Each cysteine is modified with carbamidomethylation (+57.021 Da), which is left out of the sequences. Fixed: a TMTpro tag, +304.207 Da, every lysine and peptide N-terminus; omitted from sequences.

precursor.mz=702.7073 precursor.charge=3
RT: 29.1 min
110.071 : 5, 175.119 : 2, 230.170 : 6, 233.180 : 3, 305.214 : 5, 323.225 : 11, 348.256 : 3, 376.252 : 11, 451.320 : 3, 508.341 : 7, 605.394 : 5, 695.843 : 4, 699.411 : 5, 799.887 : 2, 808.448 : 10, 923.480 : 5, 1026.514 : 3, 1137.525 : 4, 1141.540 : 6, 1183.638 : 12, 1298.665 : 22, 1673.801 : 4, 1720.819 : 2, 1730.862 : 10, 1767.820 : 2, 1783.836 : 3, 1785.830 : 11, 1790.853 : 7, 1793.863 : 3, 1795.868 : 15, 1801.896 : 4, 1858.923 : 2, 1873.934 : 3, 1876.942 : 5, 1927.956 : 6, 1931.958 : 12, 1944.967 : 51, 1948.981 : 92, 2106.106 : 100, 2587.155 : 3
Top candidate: APSRPPTGDDGGGEGK (90%)
PTMs: only the fixed ones
Chemical formula: C76[13C]14H146N22[15N]4O31
Calculated monoisotopic mass: 2105.0998 Da
Error: +0.1 ppm
Explained intensity: 42%
Cleavages seen: 6 of 15
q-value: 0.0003
Source protein: Lipopolysaccharide-responsive and beige-like anchor protein (Lrba, A0A0G2JYR4)
Species: Rattus norvegicus
Residues whose order the peaks leave open: P2-R4, P5-D9, G11-E14
Fragment matches: 305.214 whole tag, 348.256 a(1), 376.252 b(1), 451.320 y(1), 508.341 y(2), 695.843 y(12)++, 699.411 b(4)-NH3, 799.887 b(14)++, 808.448 y(6), 923.480 y(7), 1183.638 b(9), 1298.665 b(10), 1730.862 y(15), 2106.106 precursor

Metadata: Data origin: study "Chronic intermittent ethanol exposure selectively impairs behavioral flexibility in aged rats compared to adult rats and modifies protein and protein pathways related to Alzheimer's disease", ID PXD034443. Sample: Rattus norvegicus. Conditions of this sample: material: hippocampus; time: young adult (8 weeks old at start); tmt mix: ethanol gavage and water gavage rats; fraction: 19. The digestion used trypsin. Which instrument? Q Exactive HF.